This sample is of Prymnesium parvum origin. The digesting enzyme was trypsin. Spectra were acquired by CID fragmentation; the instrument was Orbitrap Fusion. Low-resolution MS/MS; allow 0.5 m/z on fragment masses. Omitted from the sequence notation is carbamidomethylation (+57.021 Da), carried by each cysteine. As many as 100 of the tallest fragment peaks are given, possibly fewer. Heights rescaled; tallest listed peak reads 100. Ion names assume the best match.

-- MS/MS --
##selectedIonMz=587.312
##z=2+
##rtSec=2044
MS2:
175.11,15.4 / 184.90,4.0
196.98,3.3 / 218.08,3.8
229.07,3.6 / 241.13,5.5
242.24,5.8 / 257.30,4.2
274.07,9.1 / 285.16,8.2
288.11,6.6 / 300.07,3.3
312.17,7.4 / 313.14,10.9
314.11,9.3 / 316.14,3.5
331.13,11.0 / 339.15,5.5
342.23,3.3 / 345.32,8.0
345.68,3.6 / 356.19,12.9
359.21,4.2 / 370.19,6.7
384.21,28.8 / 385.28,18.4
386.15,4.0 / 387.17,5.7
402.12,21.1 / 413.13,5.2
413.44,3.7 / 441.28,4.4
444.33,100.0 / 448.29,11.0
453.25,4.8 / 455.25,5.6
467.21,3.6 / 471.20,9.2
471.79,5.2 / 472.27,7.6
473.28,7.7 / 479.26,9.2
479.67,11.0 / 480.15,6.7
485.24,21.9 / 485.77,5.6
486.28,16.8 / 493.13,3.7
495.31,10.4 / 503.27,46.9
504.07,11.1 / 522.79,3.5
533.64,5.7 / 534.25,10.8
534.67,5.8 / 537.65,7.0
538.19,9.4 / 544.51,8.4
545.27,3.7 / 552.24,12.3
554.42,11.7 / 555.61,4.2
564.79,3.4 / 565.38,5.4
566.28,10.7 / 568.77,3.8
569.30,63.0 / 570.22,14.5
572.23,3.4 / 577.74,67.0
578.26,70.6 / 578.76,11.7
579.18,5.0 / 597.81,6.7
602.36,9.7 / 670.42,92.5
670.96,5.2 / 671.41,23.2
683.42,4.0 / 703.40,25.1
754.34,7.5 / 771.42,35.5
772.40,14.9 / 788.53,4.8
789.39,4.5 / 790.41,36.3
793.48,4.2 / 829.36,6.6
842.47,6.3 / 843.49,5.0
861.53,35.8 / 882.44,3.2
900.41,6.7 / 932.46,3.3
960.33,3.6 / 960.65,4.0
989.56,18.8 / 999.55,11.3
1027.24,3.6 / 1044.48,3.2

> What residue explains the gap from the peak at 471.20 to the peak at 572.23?
The residue matching the gap of 101.03 is threonine (T), residue mass 101.05.

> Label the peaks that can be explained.
y1 = 175.11; y2 = 274.07; y3 = 345.32; y4 = 473.28; y5 = 602.36; y6 = 703.40; y7 = 790.41; y8 = 861.53; y9 = 932.46; y10 = 989.56; y10++ = 495.31; b3 = 242.24; b4 = 313.14; b5 = 384.21; b6 = 471.20; b7 = 572.23; b9 = 829.36; b10 = 900.41; b11 = 999.55; y4-H2O = 455.25; b6-H2O = 453.25; b8-H2O = 683.42; b10-H2O = 882.44; a4 = 285.16; a5 = 356.19; prec-H2O++ = 578.26

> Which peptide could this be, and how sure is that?
ALGAASTEQAVR (prob. 99%)

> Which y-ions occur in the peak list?
y1, y2, y3, y4, y5, y6, y7, y8, y9 and y10.

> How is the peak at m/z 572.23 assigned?
m/z 572.23 = b7; the first 7 residues (ALGAAST), charge 1+.

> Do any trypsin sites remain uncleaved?
No, none.

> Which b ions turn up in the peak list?
b3, b4, b5, b6, b7, b9, b10 and b11.